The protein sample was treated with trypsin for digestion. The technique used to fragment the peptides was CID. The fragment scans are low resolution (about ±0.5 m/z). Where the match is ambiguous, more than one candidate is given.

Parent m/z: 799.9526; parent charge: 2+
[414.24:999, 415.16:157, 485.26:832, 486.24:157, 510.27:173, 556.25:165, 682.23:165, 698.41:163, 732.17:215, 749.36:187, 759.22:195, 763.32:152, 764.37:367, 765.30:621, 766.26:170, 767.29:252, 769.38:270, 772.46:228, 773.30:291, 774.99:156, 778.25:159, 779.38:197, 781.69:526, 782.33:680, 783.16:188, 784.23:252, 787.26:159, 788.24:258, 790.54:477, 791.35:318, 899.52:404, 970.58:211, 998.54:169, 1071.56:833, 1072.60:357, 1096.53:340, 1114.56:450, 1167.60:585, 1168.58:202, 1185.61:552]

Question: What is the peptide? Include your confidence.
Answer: VITTITADDLAAPGLK
Certainty: confident, 99%

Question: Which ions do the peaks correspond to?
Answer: 414.24 = y4 | 1071.56 = y11 | 485.26 = y5 | 1167.60 = b12-H2O or y12-NH3 | 1185.61 = b12 | 1114.56 = b11 | 899.52 = y9 | 1072.60 = y11 isotope | 1096.53 = b11-H2O | 970.58 = y10 | 510.27 = b5-H2O | 556.25 = y6 | 486.24 = y5 isotope

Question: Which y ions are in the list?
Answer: y4, y5, y6, y9, y10 and y11.

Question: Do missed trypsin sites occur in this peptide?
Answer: The peptide contains none.

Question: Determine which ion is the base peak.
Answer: The ion y4 gives the peak at m/z 414.24; it corresponds to the last 4 residues (PGLK), charge 1+.

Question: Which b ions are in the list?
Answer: b11 and b12.